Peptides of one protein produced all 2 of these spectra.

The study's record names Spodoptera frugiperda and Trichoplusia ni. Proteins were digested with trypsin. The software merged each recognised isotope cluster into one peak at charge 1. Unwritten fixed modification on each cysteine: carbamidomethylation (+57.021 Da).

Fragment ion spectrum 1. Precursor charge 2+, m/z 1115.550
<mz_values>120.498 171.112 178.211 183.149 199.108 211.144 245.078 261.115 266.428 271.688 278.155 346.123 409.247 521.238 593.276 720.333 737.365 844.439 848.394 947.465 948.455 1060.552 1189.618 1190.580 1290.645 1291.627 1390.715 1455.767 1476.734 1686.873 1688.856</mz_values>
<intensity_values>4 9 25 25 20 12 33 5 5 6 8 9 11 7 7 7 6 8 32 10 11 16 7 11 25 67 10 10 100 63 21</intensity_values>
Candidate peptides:
1. DETPTPISVTELVQQANEMK, near certain, 99%
Fragment matches:
171.112 int(TP-CO)
183.149 int(PI-CO)
199.108 int(TP)
211.144 int(PI)
245.078 b2
278.155 y2
346.123 b3
409.247 int(PTPI)
521.238 y4
720.333 y6
848.394 y7
947.465 y8
1060.552 y9
1290.645 y11
1476.734 y13
1686.873 y15

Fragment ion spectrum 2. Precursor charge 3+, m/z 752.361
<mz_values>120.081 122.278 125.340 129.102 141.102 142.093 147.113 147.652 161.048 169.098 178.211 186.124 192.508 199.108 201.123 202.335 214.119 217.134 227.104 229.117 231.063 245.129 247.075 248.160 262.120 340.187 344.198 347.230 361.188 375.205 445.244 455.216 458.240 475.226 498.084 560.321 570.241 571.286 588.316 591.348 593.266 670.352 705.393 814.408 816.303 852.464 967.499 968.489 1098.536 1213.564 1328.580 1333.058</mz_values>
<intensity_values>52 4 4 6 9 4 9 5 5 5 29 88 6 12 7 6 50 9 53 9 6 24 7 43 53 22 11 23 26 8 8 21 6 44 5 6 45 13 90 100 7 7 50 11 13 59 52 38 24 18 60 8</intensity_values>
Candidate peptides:
1. NVFNLPEIDDMDFNPFVTK, near certain, 99%
Fragment matches:
120.081 immonium F
129.102 y1-H2O
147.113 y1
186.124 a2
199.108 int(PE-CO)
201.123 int(VT)
214.119 b2
217.134 int(PF-CO)
227.104 int(PE)
229.117 int(ID)
231.063 int(DD)
245.129 int(PF)
247.075 int(DM)
248.160 y2
262.120 int(FN)
340.187 int(LPE)
344.198 y6-H2O++
347.230 y3
361.188 b3
375.205 int(FNL)
445.244 int(PFVT)
455.216 int(PEID)
458.240 int(NPFV)
475.226 b4
560.321 a5
570.241 int(PEIDD)
571.286 b5-NH3
588.316 b5
591.348 y5
705.393 y6
814.408 b7
852.464 y7
967.499 y8
1098.536 y9
1213.564 y10
1328.580 y11

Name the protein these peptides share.
Uncharacterized protein LOC113504913 (LOC113504913, A0A7E5WSE6, Trichoplusia ni).